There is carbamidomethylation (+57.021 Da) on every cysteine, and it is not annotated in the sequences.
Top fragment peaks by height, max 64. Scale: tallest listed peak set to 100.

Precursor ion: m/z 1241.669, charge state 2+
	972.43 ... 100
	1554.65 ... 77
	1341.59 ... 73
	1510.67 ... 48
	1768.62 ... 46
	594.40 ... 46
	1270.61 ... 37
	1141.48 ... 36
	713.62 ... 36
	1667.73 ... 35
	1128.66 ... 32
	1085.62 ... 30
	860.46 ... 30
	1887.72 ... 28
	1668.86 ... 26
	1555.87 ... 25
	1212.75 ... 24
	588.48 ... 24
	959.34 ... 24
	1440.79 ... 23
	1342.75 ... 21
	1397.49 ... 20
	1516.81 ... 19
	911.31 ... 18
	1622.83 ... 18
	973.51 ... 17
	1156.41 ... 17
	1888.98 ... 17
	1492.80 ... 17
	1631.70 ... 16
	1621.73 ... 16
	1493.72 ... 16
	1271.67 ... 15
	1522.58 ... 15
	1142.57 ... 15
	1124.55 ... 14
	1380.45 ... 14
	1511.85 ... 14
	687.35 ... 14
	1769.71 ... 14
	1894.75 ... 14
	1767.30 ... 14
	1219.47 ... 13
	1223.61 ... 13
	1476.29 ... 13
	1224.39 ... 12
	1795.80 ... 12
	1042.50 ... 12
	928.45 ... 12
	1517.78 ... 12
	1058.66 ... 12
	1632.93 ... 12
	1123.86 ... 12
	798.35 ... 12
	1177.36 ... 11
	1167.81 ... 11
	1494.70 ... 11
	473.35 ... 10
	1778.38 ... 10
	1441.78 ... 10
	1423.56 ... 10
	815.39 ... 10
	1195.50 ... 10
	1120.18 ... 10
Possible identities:
  ILSCAGNVINVANAIGDIVDVLNK [secure, 99%]
Modified residues: only the fixed ones; Elemental formula: C107H184N30O35S; Calculated mass: 2481.3261 Da; Bonds covered: 12 of 23; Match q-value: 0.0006; Organism: Saccharomyces cerevisiae
Peak identities: 473.35 = y4; 687.35 = y6; 972.43 = y9; 1085.62 = y10; 1156.41 = y11; 1270.61 = y12; 1341.59 = y13; 1440.79 = y14; 1554.65 = y15; 1667.73 = y16; 1128.66 = y22^2+; 815.39 = b8; 928.45 = b9; 1042.50 = b10; 1141.48 = b11; 1397.49 = b14; 1510.67 = b15; 1795.80 = b18; 1894.75 = b19; 798.35 = b8-NH3; 911.31 = b9-NH3; 1124.55 = b11-NH3; 1195.50 = b12-NH3; 1380.45 = b14-NH3; 1492.80 = b15-H2O; 973.51 = y9 isotope; 1142.57 = b11 isotope; 1271.67 = y12 isotope; 1342.75 = y13 isotope; 1441.78 = y14 isotope; 1511.85 = b15 isotope; 1668.86 = y16 isotope

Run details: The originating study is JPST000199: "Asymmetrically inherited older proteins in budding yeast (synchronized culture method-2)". The sample originates from Saccharomyces cerevisiae. Sample conditions: run type: fraction series; material: mother cells; time: one synchronized cell cycle from virgin G1 cells; fraction: 4. The digest was prepared with trypsin. Instrument of acquisition: LTQ Orbitrap. Fragments were measured at unit resolution, so match them within 0.5 m/z.